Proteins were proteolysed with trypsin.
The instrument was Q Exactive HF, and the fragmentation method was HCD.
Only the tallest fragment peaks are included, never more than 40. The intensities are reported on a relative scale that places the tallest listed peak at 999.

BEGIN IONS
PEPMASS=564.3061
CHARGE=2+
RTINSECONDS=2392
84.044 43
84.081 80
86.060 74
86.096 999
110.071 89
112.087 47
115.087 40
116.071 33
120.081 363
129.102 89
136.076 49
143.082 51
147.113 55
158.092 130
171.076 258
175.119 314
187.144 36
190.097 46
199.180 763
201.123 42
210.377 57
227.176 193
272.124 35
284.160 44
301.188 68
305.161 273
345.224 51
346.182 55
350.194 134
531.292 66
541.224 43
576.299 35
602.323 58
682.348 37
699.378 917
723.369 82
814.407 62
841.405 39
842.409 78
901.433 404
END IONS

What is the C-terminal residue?
Arginine [R].

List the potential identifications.
LISDPAGELGR (near certain)

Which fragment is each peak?
84.044  Imm-E-H2O
86.096  Imm-L/I
112.087  Imm-R-NH3
158.092  y1-NH3
175.119  y1
199.180  a2
201.123  IS internal
227.176  b2
345.224  y3
350.194  y7^2+
531.292  y5
602.323  y6
682.348  y7-NH3
699.378  y7
814.407  y8
901.433  y9

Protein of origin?
Heparan sulfate glucosamine 3-O-sulfotransferase 3A1 (HS3ST3A1, Q9Y663), residues 315 to 325 (not unique: other genes encoding it, 1).